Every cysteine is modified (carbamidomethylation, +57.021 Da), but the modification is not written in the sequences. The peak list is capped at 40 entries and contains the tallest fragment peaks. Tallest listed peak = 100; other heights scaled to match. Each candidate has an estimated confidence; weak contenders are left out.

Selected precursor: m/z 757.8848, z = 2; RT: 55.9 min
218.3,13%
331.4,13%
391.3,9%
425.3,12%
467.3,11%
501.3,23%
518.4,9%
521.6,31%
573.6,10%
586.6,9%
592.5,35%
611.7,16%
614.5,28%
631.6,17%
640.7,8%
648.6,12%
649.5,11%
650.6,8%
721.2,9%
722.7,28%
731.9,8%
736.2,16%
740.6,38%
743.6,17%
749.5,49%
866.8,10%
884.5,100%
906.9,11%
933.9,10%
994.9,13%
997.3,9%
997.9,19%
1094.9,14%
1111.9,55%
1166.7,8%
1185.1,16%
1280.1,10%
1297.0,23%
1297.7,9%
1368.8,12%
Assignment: AFGQNLEYAW[+3.9949]LAK - 90%
Elemental formula: C71H103N17O20
Theoretical neutral mass: 1513.7565 Da
Backbone bonds with an ion: 10 of 12
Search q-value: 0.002
Peak annotations: 884.5 -> y7, 1111.9 -> y9, 592.5 -> y5, 521.6 -> y4, 614.5 -> b6-NH3, 722.7 -> y12²⁺, 501.3 -> b5-NH3, 1297.0 -> y11, 997.9 -> y8, 631.6 -> b6, 743.6 -> b7-NH3, 611.7 -> y10-H2O²⁺, 1094.9 -> y9-NH3, 218.3 -> y2, 331.4 -> y3, 994.9 -> b9, 1368.8 -> b12, 1297.7 -> b11, 518.4 -> b5, 1166.7 -> b10-H2O

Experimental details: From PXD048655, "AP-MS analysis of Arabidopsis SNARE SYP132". Sample from Arabidopsis thaliana. Experimental condition: material: plasma membrane fraction, GFP-trap co-immunoprecipitate. Protease: trypsin. The instrument in this experiment was LTQ Orbitrap Elite; ions were fragmented by CID. Fragment masses are of low resolution, good to about 0.5 m/z.